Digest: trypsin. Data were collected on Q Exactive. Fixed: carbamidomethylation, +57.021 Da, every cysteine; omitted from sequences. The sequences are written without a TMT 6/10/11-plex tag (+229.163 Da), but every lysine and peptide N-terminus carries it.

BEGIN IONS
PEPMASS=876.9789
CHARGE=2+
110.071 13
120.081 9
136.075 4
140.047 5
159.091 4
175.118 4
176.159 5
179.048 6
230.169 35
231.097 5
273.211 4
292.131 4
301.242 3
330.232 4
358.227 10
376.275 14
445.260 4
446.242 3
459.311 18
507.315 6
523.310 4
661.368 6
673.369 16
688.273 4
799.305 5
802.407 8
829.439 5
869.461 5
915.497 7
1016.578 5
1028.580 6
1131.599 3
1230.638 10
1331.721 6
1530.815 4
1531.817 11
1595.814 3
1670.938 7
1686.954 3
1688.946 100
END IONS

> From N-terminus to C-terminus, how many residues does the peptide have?
Length: 11 residues.

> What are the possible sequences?
QSLDELLSDM[Oxidation]K
Chance of being right: 0.99

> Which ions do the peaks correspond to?
intact tag: 230.169
y2-CH4SO: 459.311
b4: 673.369
y1: 376.275
b1: 358.227
b9: 1230.638
b5: 802.407
b6: 915.497
b7: 1028.580
y4-CH4SO: 661.368
y10-CH4SO: 1331.721
y7-CH4SO: 1016.578
b2: 445.260
y2: 523.310
a1: 330.232